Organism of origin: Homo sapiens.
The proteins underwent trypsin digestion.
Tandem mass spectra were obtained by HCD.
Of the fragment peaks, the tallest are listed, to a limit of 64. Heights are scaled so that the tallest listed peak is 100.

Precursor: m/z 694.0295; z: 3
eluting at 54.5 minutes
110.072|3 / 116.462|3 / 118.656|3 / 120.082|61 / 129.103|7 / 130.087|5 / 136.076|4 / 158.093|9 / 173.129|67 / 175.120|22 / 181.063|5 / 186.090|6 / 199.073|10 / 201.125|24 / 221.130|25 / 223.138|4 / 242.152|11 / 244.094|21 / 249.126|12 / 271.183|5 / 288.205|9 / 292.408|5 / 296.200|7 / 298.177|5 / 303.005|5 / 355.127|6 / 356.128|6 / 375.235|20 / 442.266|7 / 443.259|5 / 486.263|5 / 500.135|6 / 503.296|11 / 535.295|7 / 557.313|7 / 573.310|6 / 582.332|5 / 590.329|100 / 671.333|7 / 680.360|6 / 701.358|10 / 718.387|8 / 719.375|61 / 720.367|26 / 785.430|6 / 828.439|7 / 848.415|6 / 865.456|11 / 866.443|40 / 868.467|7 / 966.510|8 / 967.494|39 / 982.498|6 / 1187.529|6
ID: LSLQDQVDTLTFQ(+0.98)SQSLR [99%]
Chemical formula: C89H146N24O33
Theoretical neutral mass: 2079.0484 Da
Intensity explained: 72%
Cleavages seen: 10 of 17
Matched peaks:
590.329  y5+
173.129  a2+
120.082  imm. F
719.375  y6+
866.443  y7+
967.494  y8+
221.130  internal-TF-CO
201.125  b2+
175.120  y1+
244.094  internal-QD
375.235  y3+
249.126  internal-TF
503.296  y4+
242.152  internal-LQ
701.358  y6-H2O+
158.093  y1-NH3+
288.205  y2+
296.200  b3-H2O+
442.266  b4+
982.498  b9-H2O+